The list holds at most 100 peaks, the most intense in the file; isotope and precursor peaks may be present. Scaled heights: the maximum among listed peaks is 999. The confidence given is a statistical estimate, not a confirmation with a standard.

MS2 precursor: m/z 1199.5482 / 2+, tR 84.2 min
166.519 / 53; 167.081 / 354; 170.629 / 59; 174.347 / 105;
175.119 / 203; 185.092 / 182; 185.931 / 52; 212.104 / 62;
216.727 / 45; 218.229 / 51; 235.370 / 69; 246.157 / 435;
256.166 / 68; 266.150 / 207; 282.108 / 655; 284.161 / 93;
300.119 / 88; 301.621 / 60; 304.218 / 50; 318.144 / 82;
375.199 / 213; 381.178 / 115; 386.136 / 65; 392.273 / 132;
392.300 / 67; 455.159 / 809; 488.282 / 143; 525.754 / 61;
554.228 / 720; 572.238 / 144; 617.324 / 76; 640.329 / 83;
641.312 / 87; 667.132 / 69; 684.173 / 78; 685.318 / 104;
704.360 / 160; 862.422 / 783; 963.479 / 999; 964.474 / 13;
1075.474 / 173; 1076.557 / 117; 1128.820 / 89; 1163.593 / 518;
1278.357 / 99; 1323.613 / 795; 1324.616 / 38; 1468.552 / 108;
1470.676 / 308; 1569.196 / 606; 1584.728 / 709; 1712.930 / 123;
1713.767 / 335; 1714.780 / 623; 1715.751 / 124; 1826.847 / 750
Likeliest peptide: (+42.01)-MDPSVIENFC(+57.02)SITGTSEIEAR (near certain)
Mods: acetylation on the N-terminus and carbamidomethylation on C10; Matched intensity: 81%; Backbone bonds with an ion: 16 of 20; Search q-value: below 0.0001; Organism: Schistosoma mansoni; Neutral mass: 2397.082 Da; Order not fixed by the main ion series: M1-P3, S4-V5, G14-T15
Peak identities:
| m/z | ion |
|---|---|
| 167.081 | int PS-H2O |
| 175.119 | y1 |
| 185.092 | int PS |
| 246.157 | y2 |
| 266.150 | int PSV-H2O |
| 282.108 | int DPS-H2O |
| 284.161 | int PSV |
| 300.119 | int DPS |
| 375.199 | y3 |
| 386.136 | b3 |
| 455.159 | b4-H2O |
| 488.282 | y4 |
| 554.228 | b5-H2O |
| 572.238 | b5 |
| 617.324 | y5 |
| 640.329 | int PSVIEN |
| 685.318 | b6 |
| 704.360 | y6 |
| 862.422 | y8 |
| 963.479 | y9 |
| 964.474 | y9 isotope |
| 1075.474 | b9 |
| 1076.557 | y10 |
| 1163.593 | y11 |
| 1323.613 | y12 |
| 1324.616 | y12 isotope |
| 1470.676 | y13 |
| 1584.728 | y14 |
| 1713.767 | y15 |
| 1714.780 | y15 isotope |
| 1826.847 | y16 |

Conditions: The sample originates from Schistosoma mansoni. Digestion of the proteins employed trypsin.